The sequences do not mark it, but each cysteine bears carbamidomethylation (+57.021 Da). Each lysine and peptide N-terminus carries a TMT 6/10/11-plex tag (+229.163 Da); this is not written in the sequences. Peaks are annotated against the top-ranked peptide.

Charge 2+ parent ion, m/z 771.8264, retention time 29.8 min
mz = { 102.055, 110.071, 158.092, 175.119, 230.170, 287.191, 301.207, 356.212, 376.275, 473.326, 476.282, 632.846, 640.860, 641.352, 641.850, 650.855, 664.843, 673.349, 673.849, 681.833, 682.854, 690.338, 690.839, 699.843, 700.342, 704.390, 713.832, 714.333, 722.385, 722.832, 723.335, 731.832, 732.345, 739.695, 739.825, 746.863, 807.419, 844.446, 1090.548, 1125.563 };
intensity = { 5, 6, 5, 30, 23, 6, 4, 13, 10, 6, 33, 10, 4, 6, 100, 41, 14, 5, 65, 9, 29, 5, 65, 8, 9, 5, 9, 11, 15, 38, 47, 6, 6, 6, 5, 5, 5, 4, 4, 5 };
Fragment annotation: 723.335 -> p-H3PO4^2+i, 722.832 -> p-H3PO4^2, 476.282 -> y4, 175.119 -> y1, 230.170 -> cleaved tag, 356.212 -> b2-H3PO4, 287.191 -> b1, 704.390 -> y6, 739.825 -> p-CH4SO^2, 158.092 -> y1-NH3, 844.446 -> y8-H3PO4
Leading candidate: GS(+79.97)M(+15.99)AS(+79.97)LDSTLR
Estimated probability: 99%
Mods: phosphorylation on S2, oxidation on M3 and phosphorylation on S5
Chemical formula: C53[13C]4H102N15[15N]O27P2S
Theoretical neutral mass: 1541.6401 Da
Error: -1.2 ppm
Matched intensity: 31%
Bond coverage: 4 of 10
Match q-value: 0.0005
Source protein: Catenin delta-1 isoform X1 (ctnnd1, A0A8M9Q686)
Position in protein: 333-343
Organism: Danio rerio
Precursor neutral mass: 1541.638 Da

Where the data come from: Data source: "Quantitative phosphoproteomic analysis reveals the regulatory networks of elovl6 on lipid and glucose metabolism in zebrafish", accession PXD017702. This sample is of Danio rerio origin. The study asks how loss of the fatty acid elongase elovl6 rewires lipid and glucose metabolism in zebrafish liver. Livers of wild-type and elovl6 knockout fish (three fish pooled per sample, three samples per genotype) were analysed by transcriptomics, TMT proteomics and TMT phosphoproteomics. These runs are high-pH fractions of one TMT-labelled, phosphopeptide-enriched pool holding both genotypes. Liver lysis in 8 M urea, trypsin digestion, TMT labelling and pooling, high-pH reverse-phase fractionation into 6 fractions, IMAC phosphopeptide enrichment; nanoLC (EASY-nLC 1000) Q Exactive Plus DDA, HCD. Recorded for this sample: material: liver; extract: IMAC phosphopeptide enrichment; tmt mix: wild type and elovl6 knockout livers. For digestion, trypsin was used. The peptide ions were fragmented by HCD; the mass spectrometer was Q Exactive Plus.